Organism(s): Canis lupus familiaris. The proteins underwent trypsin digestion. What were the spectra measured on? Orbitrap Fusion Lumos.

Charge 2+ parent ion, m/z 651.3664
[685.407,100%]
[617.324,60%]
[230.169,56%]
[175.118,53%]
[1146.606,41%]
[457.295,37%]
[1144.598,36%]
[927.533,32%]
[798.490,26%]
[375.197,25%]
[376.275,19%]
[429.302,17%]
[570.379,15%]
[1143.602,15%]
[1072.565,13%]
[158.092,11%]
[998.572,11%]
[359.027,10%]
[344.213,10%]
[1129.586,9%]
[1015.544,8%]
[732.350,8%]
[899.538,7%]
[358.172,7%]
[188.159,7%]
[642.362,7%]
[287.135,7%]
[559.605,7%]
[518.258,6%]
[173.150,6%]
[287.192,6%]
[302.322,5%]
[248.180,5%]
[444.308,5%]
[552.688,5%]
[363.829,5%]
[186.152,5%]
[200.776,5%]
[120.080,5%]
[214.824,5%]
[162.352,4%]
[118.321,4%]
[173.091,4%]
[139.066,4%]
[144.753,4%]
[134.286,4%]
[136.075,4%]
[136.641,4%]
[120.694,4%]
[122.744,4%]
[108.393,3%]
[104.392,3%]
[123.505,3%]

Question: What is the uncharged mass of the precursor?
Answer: Neutral mass: 1300.718 Da; formula: (m/z − 1.00728) × 2.

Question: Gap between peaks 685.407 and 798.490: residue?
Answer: A difference of 113.083 is observed; it matches leucine or isoleucine (L/I), residue mass 113.084.

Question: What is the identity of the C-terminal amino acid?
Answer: Arginine (R).

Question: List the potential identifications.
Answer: (+229.16)-GGIIDLEAER
Assignment confidence: confident

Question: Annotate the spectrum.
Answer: 158.092 y1-NH3+; 175.118 y1+; 230.169 intact tag; 287.135 y2-NH3+; 287.192 b1+; 344.213 b2+; 358.172 y3-NH3+; 375.197 y3+; 429.302 a3+; 457.295 b3+; 570.379 b4+; 617.324 y5+; 642.362 precursor-H2O++; 685.407 b5+; 732.350 y6+; 798.490 b6+; 899.538 a7+; 927.533 b7+; 998.572 b8+; 1015.544 y9+

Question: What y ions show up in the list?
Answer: y1, y3, y5, y6 and y9.

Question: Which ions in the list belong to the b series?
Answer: b1, b2, b3, b4, b5, b6, b7 and b8.

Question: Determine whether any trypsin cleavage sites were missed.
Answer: No missed sites.